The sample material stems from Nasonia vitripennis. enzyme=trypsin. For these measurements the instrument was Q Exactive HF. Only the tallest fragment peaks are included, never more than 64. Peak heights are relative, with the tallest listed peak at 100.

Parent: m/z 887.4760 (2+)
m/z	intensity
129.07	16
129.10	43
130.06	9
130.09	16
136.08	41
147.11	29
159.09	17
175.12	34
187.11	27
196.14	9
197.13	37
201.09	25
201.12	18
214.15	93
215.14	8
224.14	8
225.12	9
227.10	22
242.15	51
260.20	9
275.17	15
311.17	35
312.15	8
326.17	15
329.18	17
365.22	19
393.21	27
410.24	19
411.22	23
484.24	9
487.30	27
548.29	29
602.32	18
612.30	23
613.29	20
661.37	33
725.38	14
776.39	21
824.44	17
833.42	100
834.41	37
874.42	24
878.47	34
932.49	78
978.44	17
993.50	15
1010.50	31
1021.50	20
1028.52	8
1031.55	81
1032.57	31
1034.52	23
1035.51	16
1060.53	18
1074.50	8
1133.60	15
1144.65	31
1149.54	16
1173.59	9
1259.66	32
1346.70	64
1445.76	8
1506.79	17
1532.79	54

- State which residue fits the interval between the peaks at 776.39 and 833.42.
  Subtraction gives 57.03, which matches the residue mass of glycine (G) (57.02).

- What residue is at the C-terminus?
  Residue: lysine (K).

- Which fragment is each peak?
  y1-H2O+ 129.10, y1-NH3+ 130.09, y1+ 147.11, int SV 187.11, int IS 201.12, a2+ 214.15, b2-H2O+ 224.14, b2-NH3+ 225.12, b2+ 242.15, y2+ 260.20, b3-H2O+ 311.17, b3-NH3+ 312.15, b3+ 329.18, b4-H2O+ 410.24, b4-NH3+ 411.22, y4+ 548.29, b6-H2O+ 612.30, b6-NH3+ 613.29, y5+ 661.37, b7-H2O+ 725.38, y6+ 776.39, b8-H2O+ 824.44, y7+ 833.42, parent-H2O++ 878.47, y8+ 932.49, y9+ 1031.55, y10+ 1144.65, y11+ 1259.66, y12+ 1346.70, y13+ 1445.76, y14+ 1532.79

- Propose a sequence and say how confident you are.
  #1 QISVSDIVVGDIC[Carbamidomethyl]QIK, 99%

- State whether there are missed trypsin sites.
  Missed sites: 0.

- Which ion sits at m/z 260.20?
  m/z 260.20 corresponds to y2+, i.e. the last 2 residues (IK), charge 1+.

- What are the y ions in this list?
  y1, y2, y4, y5, y6, y7, y8, y9, y10, y11, y12, y13 and y14.